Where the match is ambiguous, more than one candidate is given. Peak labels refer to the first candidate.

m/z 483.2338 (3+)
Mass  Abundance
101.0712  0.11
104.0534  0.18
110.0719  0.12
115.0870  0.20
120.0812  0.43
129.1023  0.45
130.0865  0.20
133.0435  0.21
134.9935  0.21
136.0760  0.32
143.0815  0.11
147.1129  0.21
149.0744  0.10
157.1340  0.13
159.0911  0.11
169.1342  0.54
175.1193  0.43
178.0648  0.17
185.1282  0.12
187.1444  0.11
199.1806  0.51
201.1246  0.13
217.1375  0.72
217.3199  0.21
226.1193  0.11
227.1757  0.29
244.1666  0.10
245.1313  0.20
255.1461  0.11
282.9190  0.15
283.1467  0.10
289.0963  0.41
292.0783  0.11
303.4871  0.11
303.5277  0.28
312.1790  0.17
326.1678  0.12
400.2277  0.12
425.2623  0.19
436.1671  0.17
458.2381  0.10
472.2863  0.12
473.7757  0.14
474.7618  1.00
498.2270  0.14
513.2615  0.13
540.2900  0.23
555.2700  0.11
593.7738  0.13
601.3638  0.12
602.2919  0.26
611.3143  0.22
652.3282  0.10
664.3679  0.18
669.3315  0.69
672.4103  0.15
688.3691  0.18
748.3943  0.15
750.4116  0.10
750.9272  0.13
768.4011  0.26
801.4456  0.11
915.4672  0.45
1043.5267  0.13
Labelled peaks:
* 101.0712 = Q immonium
* 104.0534 = M immonium
* 110.0719 = H immonium
* 120.0812 = F immonium
* 133.0435 = C(cam) immonium
* 175.1193 = y1
* 217.1375 = a2
* 245.1313 = b2
* 312.1790 = y2
* 326.1678 = y5-H2O²⁺
* 425.2623 = y3
* 436.1671 = int(C[+57.0215]QF)
* 458.2381 = y7²⁺
* 513.2615 = y8-H2O²⁺
* 540.2900 = y4
* 593.7738 = y9-NH3²⁺
* 669.3315 = y5
* 768.4011 = y6
* 915.4672 = y7
* 1043.5267 = y8
Best hit: IMC[+57.0215]QFVEDIHR
Match confidence: confident, 99%
Mods: carbamidomethylation on C3; Formula: C62H98N18O18S2; Intensity explained: 37%; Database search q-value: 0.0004; Neutral mass: 1446.680 Da

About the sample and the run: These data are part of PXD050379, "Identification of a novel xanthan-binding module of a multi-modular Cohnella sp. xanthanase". Sample species: Cohnella sp. Sample details: strain: 56 VKM B-36720; genome: JAZDQE000000000; material: culture supernatant (secretome); extract: in-gel tryptic digest. The digest was prepared with trypsin. Setup: Q Exactive HF, HCD.